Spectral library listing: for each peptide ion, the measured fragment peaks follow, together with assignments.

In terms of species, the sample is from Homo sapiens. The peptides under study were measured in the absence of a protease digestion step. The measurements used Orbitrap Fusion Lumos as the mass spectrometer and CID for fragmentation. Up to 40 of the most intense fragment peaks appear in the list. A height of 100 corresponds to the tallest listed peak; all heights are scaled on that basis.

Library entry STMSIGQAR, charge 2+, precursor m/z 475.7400
picco 431.236: 100 <y4>
picco 631.352: 34 <y6>
picco 502.233: 27 <b5-H2O>
picco 778.410: 26
picco 381.700: 24 <y7 2+>
picco 457.260: 24
picco 762.394: 22 <y7>
picco 380.703: 20
picco 520.243: 19 <b5>
picco 769.421: 19
picco 484.222: 18
picco 506.297: 18
picco 457.732: 17
picco 544.320: 17 <y5>
picco 494.239: 15
picco 369.121: 14
picco 458.240: 13
picco 735.399: 11
picco 178.263: 11
picco 302.117: 11 <b3-H2O>
picco 182.081: 10
picco 374.214: 10 <y3>
picco 749.402: 10
picco 738.433: 10
picco 438.236: 9
picco 664.366: 9
picco 246.156: 9 <y2>
picco 751.407: 8
picco 650.330: 7
picco 458.714: 7
picco 175.119: 7 <y1>
picco 151.084: 7
picco 375.201: 7
picco 173.092: 6
picco 760.401: 6
picco 407.157: 6 <b4>
picco 189.087: 6 <b2>
picco 427.197: 5
picco 761.392: 4
picco 145.097: 4
Chance of being right: 99%